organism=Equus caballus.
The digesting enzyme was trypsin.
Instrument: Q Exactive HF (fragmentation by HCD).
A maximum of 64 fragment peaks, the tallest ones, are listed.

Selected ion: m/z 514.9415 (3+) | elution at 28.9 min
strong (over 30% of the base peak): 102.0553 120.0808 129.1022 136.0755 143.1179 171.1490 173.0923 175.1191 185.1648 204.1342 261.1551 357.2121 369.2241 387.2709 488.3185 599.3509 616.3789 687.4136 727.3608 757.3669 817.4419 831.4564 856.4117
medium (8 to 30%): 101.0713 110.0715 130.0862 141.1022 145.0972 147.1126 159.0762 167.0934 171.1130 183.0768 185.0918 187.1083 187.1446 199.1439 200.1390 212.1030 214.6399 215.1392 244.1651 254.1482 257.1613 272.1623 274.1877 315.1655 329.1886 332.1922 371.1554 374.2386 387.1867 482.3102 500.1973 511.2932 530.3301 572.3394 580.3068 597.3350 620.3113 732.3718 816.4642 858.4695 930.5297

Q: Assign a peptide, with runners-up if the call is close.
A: KLDPGSEEAQTLVR
P(correct): 99%
Alternative assignments: nothing close

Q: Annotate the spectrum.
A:
| m/z | ion |
|---|---|
| 175.1191 | y1 |
| 274.1877 | y2 |
| 387.2709 | y3 |
| 488.3185 | y4 |
| 616.3789 | y5 |
| 687.4136 | y6 |
| 816.4642 | y7 |
| 357.2121 | b3 |
| 511.2932 | b5 |
| 727.3608 | b7 |
| 856.4117 | b8 |
| 257.1613 | y2-NH3 |
| 599.3509 | y5-NH3 |
| 580.3068 | b6-H2O |
| 371.1554 | internal PGSE |
| 500.1973 | internal PGSEE |
| 101.0713 | Q immonium |
| 102.0553 | E immonium |
Another precursor seems to contribute: TAVC[Carbamidomethyl]DIPPR (2+, m/z 514.76): b2 173.0923, b3 272.1623, y3 369.2241, y4 482.3102, y5 597.3350, y6 757.3669